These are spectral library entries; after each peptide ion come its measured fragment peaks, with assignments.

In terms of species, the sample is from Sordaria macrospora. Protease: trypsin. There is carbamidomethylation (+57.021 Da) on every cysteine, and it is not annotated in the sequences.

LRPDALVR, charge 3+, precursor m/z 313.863
274.187 (1000) [y2]; 86.097 (879) [imm. L/I]; 482.272 (792) [b4]; 253.166 (504) [b2-NH3]
175.119 (422) [y1]; 553.309 (410) [b5]; 387.271 (345) [y3]; 70.066 (309) [imm. P]
573.337 (176) [y5]; 458.308 (176) [y4]; 270.192 (167) [b2]; 257.160 (112) [y2-NH3]
213.087 (97) [internal-PD]; 72.081 (94) [imm. V]; 413.747 (87) [y7 2+]; 142.097 (65)
158.093 (61) [y1-NH3]; 369.187 (57) [internal-RPD]; 197.754 (52); 112.087 (39) [imm. R-NH3]
254.159 (34) [internal-RP]; 525.314 (29) [a5]; 115.087 (29); 440.227 (29) [internal-RPDA]
410.287 (26); 384.274 (24); 211.143 (23); 185.165 (22) [internal-LV-CO]
310.698 (22); 263.159 (20); 157.133 (19); 580.360 (19)
301.838 (19); 126.450 (17); 213.159 (17) [internal-LV]; 126.465 (16)
126.432 (15); 157.109 (15) [y1-H2O]; 116.070 (15); 484.518 (14)
86.809 (14); 335.696 (13) [y6 2+]; 391.101 (13); 412.234 (13)
238.119 (13); 553.226 (12); 91.092 (12); 239.151 (12)
258.417 (11); 95.760 (11); 86.886 (11); 185.089 (10)
138.066 (10); 130.098 (10)
Probability correct: 99%

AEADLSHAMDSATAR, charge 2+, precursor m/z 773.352
1046.467 (1000) [y10]; 822.376 (927) [y8]; 959.436 (647) [y9]; 751.340 (525) [y7]
505.273 (443) [y5]; 201.087 (316) [b2]; 480.221 (247) [y9 2+]; 387.149 (229) [b4]
673.311 (227) [y13 2+]; 620.301 (173) [y6]; 724.325 (144) [b7]; 173.092 (141) [a2]
1041.427 (138) [b10]; 175.119 (138) [y1]; 1159.555 (135) [y11]; 795.364 (133) [b8]
580.279 (127) [y11 2+]; 718.338 (116); 764.345 (110) [p-H2O 2+]; 696.330 (109) [a7]
110.069 (98); 1345.613 (93) [y13]; 637.794 (89) [y12 2+]; 472.243 (86) [a5]
706.315 (84) [b7-H2O]; 272.124 (83) [b3]; 1274.583 (82) [y12]; 225.099 (80) [internal-SH]
1028.456 (69) [y10-H2O]; 755.343 (62); 316.115 (61) [internal-EAD]; 587.259 (59)
500.237 (56) [b5]; 926.402 (49) [b9]; 300.156 (47) [internal-ADL]; 456.172 (39)
767.358 (39); 737.830 (39) [y14 2+]; 246.156 (38) [y2]; 418.240 (37) [y4]
129.102 (34); 120.081 (33); 209.102 (32) [internal-HA]; 678.322 (32)
136.076 (31); 213.124 (31); 298.103 (31) [internal-EAD-H2O]; 347.203 (30) [y3]
155.081 (29); 832.373 (28); 296.134 (27) [internal-SHA]; 455.215 (26)
201.123 (26) [internal-LS]; 474.181 (25); 595.281 (22); 742.826 (22)
1300.543 (21) [b13]; 777.345 (20) [b8-H2O]; 728.824 (19) [y14-H2O 2+]; 429.156 (19)
593.230 (18); 1199.505 (18) [b12]; 383.191 (17); 569.257 (17) [b6-H2O]
Probability correct: 99%

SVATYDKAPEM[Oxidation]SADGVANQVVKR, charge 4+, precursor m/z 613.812
187.108 (1000) [b2]; 814.488 (897) [y7]; 1085.609 (722) [y10]; 970.562 (705) [y9]
1616.811 (561) [y15]; 743.453 (529) [y6]; 1552.787 (406); 175.119 (255) [y1]
173.092 (237) [internal-AT]; 501.349 (235) [y4]; 478.229 (223) [internal-YDKA]; 402.281 (208) [y3]
258.145 (207) [b3]; 1687.846 (205) [y16]; 237.123 (172); 650.315 (167)
1243.667 (164) [y12]; 629.407 (155) [y5]; 797.459 (151) [y7-NH3]; 809.411 (139)
579.280 (133); 226.118 (124); 244.129 (123) [internal-DK]; 561.265 (122)
303.212 (106) [y2]; 374.137 (103) [internal-PEM[Oxidation]]; 1598.782 (93) [y15-H2O]; 632.300 (91)
844.929 (85); 318.144 (77); 647.230 (74) [internal-PEM[Oxidation]SAD]; 279.096 (71) [internal-YD]
380.143 (67) [internal-TYD]; 227.102 (62) [internal-PE]; 1156.639 (55) [y11]; 451.181 (51) [internal-ATYD]
756.374 (49); 913.561 (49) [y8]; 407.744 (48) [y7 2+]; 651.330 (47)
407.190 (47) [internal-YDK]; 845.411 (45); 315.166 (43) [internal-DKA]; 359.190 (41) [b4]
1015.518 (38); 726.432 (36) [y6-NH3]; 851.351 (35); 606.322 (34)
812.432 (34); 966.495 (34); 836.416 (34) [b8]; 812.923 (34)
934.480 (33); 696.365 (32); 961.399 (31); 297.154 (30)
908.454 (30); 460.219 (30); 729.028 (29); 757.328 (29)
213.122 (28); 244.163 (28); 688.294 (27); 341.180 (26) [b4-H2O]
Probability correct: 99%